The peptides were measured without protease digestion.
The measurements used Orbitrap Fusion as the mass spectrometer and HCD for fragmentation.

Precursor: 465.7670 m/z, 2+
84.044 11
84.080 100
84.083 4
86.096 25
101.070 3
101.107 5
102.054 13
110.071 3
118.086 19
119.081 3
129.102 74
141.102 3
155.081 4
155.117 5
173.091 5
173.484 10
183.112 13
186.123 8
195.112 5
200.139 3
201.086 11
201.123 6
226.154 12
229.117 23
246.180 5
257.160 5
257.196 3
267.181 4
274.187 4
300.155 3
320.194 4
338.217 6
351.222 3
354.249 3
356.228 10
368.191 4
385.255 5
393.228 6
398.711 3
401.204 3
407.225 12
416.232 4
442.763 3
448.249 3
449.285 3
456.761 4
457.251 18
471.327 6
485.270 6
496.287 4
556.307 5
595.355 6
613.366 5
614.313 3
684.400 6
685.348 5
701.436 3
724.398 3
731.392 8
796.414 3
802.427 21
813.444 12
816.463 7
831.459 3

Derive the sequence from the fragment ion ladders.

Neutral mass 929.519 Da (precursor m/z 465.7670, 2+).

Stepping through the y ions from the C-terminus, beginning from water plus a proton (19.018):
y1 118.086: +99.068 = V
y 731.392: +613.306 = residues not identified by this step
y 802.427: +71.035 = A
From the last y ion to the intact peptide (MH+): 128.10 = K

b ions: N-terminus first, starting mass one proton (1.007):
b2 200.139: +199.132 = a gap (could be A + K, in either order)
b3 257.160: +57.021 = G
b4 385.255: +128.095 = K
b6 613.366: +228.111 = a gap (could be D + L/I, or E + V, or M + P, in either order)
b7 684.400: +71.034 = A
b8 813.444: +129.044 = E
Last b ion to MH+ minus water: 99.07 = V

The steps fix KAGK[228.111 Da]AEV, where a mass stands for residues that they leave open.

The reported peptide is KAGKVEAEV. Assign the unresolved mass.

- VE: calculated 228.111, observed 228.111
Whole peptide: calculated 929.518 Da, measured 929.519.

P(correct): 99%
Matched peaks: y1 at 118.086, y7 at 731.392, y8 at 802.427, b2 at 200.139, b3 at 257.160, b4 at 385.255, b6 at 613.366, b7 at 684.400, b8 at 813.444, b8^2+ at 407.225, y2-18 at 229.117, y3-18 at 300.155, b2-17 at 183.112, b6-18 at 595.355, b8-17 at 796.414, b8-17^2+ at 398.711, a1 at 101.107, precursor-18^2+ at 456.761, precursor-17^2+ at 457.251, int AGKV at 356.228, imm(E-18) at 84.044, imm(K-17) at 84.080, imm(E) at 102.054